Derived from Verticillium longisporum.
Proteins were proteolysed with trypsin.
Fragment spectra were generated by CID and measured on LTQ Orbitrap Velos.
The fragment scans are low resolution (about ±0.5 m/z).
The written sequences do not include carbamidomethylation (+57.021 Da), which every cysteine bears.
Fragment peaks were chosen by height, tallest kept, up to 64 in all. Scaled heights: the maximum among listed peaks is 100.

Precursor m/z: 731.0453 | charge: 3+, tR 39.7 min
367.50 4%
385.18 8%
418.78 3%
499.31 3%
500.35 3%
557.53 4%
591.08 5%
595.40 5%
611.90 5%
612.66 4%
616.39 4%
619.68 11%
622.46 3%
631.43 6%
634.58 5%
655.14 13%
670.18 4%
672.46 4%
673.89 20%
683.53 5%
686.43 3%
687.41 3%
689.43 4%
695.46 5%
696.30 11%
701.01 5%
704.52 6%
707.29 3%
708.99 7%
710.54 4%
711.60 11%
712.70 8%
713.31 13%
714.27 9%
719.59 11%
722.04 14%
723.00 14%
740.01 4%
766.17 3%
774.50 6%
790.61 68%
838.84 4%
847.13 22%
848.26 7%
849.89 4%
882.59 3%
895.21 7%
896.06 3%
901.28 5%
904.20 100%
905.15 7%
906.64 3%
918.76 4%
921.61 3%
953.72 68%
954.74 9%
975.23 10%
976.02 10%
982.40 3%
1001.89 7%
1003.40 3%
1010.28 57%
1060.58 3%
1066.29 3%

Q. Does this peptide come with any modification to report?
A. Modifications to report: none.

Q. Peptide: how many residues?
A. The peptide is 22 residues long.

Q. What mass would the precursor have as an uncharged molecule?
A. Taking the proton mass 1.00728 off the m/z and then multiplying by 3 gives 2190.114 Da.

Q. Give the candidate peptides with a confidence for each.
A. {"ATLVNLTGLAGSSNTTGDDQKK": "99%"}

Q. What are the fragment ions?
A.
mz,ion
619.68,y12(2+)
655.14,y13(2+)
711.60,y14(2+)
740.01,y15(2+)
790.61,y16(2+)
847.13,y17(2+)
904.20,y18(2+)
953.72,y19(2+)
1010.28,y20(2+)
673.89,y20(3+)
1060.58,y21(2+)
499.31,b5
713.31,b7
696.30,b7-NH3

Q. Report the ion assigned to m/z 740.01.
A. The peak at m/z 740.01 is y15(2+): the last 15 residues (GLAGSSNTTGDDQKK), charge 2+.